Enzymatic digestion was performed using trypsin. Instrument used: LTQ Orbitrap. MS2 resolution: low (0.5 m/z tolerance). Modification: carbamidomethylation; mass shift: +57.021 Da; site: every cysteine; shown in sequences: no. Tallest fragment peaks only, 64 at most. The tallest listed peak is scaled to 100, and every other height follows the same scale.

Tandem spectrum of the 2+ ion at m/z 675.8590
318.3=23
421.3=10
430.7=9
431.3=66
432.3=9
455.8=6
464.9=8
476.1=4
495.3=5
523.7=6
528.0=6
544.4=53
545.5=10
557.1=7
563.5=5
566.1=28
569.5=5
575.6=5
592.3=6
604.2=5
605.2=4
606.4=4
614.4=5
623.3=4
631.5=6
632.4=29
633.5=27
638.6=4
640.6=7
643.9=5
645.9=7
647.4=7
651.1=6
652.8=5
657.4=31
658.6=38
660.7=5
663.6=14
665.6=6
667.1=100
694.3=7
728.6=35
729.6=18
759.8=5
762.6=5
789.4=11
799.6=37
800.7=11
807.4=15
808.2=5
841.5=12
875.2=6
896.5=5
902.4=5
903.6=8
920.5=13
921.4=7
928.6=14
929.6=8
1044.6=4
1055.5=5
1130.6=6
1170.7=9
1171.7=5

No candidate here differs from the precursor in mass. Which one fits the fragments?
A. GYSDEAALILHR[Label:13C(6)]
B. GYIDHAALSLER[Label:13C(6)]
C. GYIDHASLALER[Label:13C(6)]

A (GYSDEAALILHR[Label:13C(6)]).

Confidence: 0.99
Marked peaks: 318.3 = y2+; 431.3 = y3+; 544.4 = y4+; 657.4 = y5+; 728.6 = y6+; 799.6 = y7+; 928.6 = y8+; 464.9 = y8++; 1130.6 = y10+; 566.1 = y10++; 647.4 = y11++; 623.3 = b6+; 694.3 = b7+; 807.4 = b8+; 920.5 = b9+; 1170.7 = b11+; 640.6 = y5-NH3+; 789.4 = b8-H2O+; 902.4 = b9-H2O+; 667.1 = precursor-H2O++; 432.3 = y3+ M+1; 545.5 = y4+ M+1; 729.6 = y6+ M+1; 800.7 = y7+ M+1; 808.2 = b8+ M+1; 921.4 = b9+ M+1; 929.6 = y8+ M+1; 1171.7 = b11+ M+1